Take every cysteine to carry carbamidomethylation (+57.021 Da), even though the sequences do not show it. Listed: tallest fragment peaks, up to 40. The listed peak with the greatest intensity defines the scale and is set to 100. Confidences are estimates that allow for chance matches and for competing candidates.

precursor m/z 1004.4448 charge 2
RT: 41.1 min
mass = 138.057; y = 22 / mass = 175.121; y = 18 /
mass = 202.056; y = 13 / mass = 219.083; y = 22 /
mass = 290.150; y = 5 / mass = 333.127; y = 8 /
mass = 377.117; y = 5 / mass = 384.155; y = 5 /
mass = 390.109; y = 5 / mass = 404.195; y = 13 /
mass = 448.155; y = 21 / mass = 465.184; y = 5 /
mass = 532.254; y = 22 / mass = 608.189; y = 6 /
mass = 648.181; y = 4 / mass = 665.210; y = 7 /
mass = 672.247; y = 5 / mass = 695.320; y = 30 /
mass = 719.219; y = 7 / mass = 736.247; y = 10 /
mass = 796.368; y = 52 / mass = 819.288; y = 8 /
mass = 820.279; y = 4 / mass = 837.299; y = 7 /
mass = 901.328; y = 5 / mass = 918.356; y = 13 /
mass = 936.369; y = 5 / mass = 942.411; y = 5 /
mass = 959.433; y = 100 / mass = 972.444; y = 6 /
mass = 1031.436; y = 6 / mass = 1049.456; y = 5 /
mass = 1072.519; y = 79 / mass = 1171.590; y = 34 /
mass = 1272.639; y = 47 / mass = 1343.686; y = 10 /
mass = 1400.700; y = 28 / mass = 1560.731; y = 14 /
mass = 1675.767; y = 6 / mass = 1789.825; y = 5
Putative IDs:
#1 AM(ox)NDCGATVIYTYQNDR | 0.99
Formula: C82H126N24O31S2
Monoisotopic mass: 2006.8462 Da
Precursor error: +14.3 ppm
Share of listed intensity explained: 92%
Bond coverage: 15 of 16
Source protein: Enoyl-[acyl-carrier-protein] reductase [NADH] (fabI, A0AAW9JY40)
Protein positions: 28-44
Organism: Carnobacterium maltaromaticum
Precursor neutral mass: 2006.875 Da
Order taken from the database: A1-M2
Labelled peaks: 175.121 = y1; 290.150 = y2; 404.195 = y3; 532.254 = y4; 695.320 = y5; 796.368 = y6; 959.433 = y7; 1072.519 = y8; 1171.590 = y9; 1272.639 = y10; 1343.686 = y11; 1400.700 = y12; 1560.731 = y13; 1675.767 = y14; 219.083 = b2; 333.127 = b3; 448.155 = b4; 608.189 = b5; 665.210 = b6; 736.247 = b7; 837.299 = b8; 936.369 = b9; 1049.456 = b10; 942.411 = y7-NH3; 384.155 = b4-CH4SO; 648.181 = b6-NH3; 672.247 = b7-CH4SO; 719.219 = b7-NH3; 819.288 = b8-H2O; 820.279 = b8-NH3; 918.356 = b9-H2O; 1031.436 = b10-H2O; 972.444 = precursor-CH4SO 2+; 377.117 = int M(ox)ND

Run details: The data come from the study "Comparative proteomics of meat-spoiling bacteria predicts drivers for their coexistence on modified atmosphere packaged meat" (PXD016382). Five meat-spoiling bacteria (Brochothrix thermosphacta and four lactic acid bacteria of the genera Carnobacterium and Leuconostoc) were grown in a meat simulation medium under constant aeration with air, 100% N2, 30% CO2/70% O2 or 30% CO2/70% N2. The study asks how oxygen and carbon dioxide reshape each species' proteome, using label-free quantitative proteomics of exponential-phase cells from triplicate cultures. Sample conditions: material: bacterial cells; medium: meat simulation medium; time: exponential growth phase. Digested with trypsin. Run on Q Exactive HF-X, fragmented with HCD.